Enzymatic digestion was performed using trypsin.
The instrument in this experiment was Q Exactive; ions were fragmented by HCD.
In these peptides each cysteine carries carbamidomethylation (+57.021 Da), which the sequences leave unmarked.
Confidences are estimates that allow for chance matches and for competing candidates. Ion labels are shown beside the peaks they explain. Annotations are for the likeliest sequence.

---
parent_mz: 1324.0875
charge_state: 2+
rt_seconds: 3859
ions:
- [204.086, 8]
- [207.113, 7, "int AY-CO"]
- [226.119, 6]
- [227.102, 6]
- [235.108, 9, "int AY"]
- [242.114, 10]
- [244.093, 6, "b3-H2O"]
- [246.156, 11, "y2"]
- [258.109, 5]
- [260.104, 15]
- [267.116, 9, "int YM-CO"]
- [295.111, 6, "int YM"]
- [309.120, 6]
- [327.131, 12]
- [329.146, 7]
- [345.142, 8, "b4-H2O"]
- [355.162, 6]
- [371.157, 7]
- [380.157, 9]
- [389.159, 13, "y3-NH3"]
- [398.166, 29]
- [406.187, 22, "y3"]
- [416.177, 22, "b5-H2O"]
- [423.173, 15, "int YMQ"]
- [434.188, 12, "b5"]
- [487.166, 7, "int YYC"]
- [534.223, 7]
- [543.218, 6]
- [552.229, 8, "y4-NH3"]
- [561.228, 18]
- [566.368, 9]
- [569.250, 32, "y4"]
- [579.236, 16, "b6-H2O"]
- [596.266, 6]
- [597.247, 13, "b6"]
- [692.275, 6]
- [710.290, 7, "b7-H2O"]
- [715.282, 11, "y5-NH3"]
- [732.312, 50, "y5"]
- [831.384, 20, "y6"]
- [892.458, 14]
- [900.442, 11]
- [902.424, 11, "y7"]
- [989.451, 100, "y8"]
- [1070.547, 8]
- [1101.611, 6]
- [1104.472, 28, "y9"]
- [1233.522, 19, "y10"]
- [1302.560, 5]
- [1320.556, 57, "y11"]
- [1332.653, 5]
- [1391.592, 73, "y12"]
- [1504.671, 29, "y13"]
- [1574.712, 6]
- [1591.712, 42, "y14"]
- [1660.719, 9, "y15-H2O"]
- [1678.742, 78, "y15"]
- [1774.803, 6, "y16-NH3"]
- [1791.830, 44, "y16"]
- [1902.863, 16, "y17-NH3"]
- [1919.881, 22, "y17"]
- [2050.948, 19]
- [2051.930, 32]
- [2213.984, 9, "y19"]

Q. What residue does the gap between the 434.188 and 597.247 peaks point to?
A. A gap of 163.059 fits tyrosine (Y), residue mass 163.063.

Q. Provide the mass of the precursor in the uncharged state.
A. Using (m/z − 1.00728) × 2, the mass is 2646.160 Da.

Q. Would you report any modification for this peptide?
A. No.

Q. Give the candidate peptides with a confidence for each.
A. SSSTAYMQLSSLASEDSAVYYCAR
Chance of being right: 99%
Could also be: -

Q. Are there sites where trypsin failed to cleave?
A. None.